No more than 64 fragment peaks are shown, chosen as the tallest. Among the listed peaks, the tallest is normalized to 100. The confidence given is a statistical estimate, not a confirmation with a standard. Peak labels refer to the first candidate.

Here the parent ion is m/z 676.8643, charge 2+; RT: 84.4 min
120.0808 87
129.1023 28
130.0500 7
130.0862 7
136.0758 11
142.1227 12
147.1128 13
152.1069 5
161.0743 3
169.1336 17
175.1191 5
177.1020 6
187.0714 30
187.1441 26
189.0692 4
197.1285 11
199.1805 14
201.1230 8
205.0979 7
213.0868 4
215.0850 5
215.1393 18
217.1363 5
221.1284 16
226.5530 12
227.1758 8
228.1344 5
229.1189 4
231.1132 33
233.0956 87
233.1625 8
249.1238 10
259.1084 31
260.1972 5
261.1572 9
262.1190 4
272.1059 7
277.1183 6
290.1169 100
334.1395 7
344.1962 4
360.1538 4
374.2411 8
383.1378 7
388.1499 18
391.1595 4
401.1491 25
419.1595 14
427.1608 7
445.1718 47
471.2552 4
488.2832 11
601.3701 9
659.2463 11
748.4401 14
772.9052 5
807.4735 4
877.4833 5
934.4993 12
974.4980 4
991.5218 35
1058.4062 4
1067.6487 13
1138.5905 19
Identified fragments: 147.1128 -> y1+, 260.1972 -> y2+, 374.2411 -> y3+, 488.2832 -> y4+, 601.3701 -> y5+, 748.4401 -> y6+, 877.4833 -> y7+, 934.4993 -> y8+, 991.5218 -> y9+, 1138.5905 -> y10+, 215.1393 -> b2+, 129.1023 -> y1-H2O+, 130.0862 -> y1-NH3+, 471.2552 -> y4-NH3+, 974.4980 -> y9-NH3+, 197.1285 -> b2-H2O+, 344.1962 -> b3-H2O+, 187.1441 -> a2+, 262.1190 -> int FGG, 334.1395 -> int GEF, 391.1595 -> int FGGE, 120.0808 -> Imm-F
Peptide call: LTFGGEFLNNLK (confidence 99%)
Modifications: none
Formula: C63H97N15O18
Theoretical neutral mass: 1351.7136 Da
Error: +0.3 ppm
Explained intensity: 34%
Protein: ABC-type sugar transport system, permease component (Ferpe_1218, H9UCR3)
Residues: 44-55
Protein's organism: Fervidobacterium pennivorans
Order not shown by the fragments: L1-T2

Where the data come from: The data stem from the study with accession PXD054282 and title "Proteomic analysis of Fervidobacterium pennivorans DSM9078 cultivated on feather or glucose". Sample from Fervidobacterium pennivorans DSM 9078. Digestion was done with trypsin. Spectra were acquired on Orbitrap Exploris 480.